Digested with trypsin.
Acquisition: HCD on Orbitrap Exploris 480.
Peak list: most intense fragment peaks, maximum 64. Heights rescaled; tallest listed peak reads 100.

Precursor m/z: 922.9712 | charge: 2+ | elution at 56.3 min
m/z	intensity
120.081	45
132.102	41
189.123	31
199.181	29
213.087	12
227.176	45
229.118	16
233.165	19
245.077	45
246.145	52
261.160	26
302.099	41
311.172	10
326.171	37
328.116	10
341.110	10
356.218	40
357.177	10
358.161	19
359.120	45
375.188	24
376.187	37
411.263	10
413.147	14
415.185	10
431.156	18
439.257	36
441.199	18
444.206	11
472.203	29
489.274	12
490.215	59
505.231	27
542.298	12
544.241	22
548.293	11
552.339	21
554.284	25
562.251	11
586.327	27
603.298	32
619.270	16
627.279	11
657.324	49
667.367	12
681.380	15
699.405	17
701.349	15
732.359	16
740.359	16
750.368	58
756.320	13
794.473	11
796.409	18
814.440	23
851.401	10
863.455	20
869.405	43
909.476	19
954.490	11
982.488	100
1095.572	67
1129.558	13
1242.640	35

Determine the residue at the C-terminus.
L/I = leucine or isoleucine.

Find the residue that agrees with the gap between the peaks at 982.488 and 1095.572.
gap=113.084; residue=leucine or isoleucine (L/I); residue mass=113.084

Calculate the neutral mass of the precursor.
The calculation (m/z − 1.00728) × 2 returns 1843.928 Da.

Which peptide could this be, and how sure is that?
LLEWDPDIIFIDEGGL (near certain)

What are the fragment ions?
120.081 (immonium F) | 132.102 (y1) | 189.123 (y2) | 199.181 (a2) | 213.087 (int. DP) | 227.176 (b2) | 229.118 (int. DI) | 233.165 (int. IF-CO) | 245.077 (int. DE) | 246.145 (y3) | 261.160 (int. IF) | 302.099 (int. DEG) | 326.171 (int. PDI) | 328.116 (int. DPD) | 356.218 (b3) | 357.177 (y4-H2O) | 358.161 (int. IDE) | 359.120 (int. DEGG) | 375.188 (y4) | 376.187 (int. FID) | 413.147 (int. EWD-H2O) | 415.185 (int. IDEG) | 431.156 (int. EWD) | 439.257 (int. PDII) | 441.199 (int. DPDI) | 472.203 (y5-H2O) | 489.274 (int. DIIF) | 490.215 (y5) | 505.231 (int. FIDE) | 542.298 (b4) | 544.241 (int. LEWD) | 586.327 (int. PDIIF) | 603.298 (y6) | 657.324 (b5) | 699.405 (int. PDIIFI) | 732.359 (y7-H2O) | 750.368 (y7) | 851.401 (b7-H2O) | 863.455 (y8) | 869.405 (b7) | 954.490 (a8) | 982.488 (b8) | 1095.572 (b9) | 1242.640 (b10)